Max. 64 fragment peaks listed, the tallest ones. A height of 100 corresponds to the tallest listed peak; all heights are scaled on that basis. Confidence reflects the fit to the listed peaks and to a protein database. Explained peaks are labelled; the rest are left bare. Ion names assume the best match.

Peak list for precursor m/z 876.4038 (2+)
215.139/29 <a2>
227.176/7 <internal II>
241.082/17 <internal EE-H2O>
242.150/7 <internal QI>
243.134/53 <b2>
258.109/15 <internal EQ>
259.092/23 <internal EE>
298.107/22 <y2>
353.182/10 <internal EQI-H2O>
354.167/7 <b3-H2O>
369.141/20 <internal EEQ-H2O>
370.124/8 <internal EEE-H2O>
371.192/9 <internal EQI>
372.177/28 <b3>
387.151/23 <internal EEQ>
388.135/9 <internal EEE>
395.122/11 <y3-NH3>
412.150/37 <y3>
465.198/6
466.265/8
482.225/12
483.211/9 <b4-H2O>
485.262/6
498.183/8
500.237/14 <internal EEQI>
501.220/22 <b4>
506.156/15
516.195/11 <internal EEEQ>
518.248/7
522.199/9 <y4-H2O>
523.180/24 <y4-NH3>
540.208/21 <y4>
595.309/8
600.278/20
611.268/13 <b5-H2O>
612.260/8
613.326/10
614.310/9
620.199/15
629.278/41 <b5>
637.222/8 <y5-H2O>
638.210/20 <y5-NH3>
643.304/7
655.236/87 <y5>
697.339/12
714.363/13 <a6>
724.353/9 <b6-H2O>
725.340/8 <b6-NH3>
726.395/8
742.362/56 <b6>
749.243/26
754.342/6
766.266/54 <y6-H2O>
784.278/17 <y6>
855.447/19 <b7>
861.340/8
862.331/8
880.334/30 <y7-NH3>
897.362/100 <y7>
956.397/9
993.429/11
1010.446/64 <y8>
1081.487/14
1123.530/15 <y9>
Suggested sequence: LEEEQIILEDQNC(triox)K
P(correct): 0.90
Modified residues: trioxidation on C13
Chemical formula: C71H118N18O31S
Mass error: -0.0 ppm
Cleavages seen: 11 of 13
Protein: Myosin-9 (MYH9, P35579)
Organism: Homo sapiens
Precursor neutral mass: 1750.793 Da

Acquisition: Sample: Homo sapiens. enzyme=trypsin. Spectra from Q Exactive HF-X. Where isotope peaks gave a fragment's charge, it was converted to its singly charged m/z.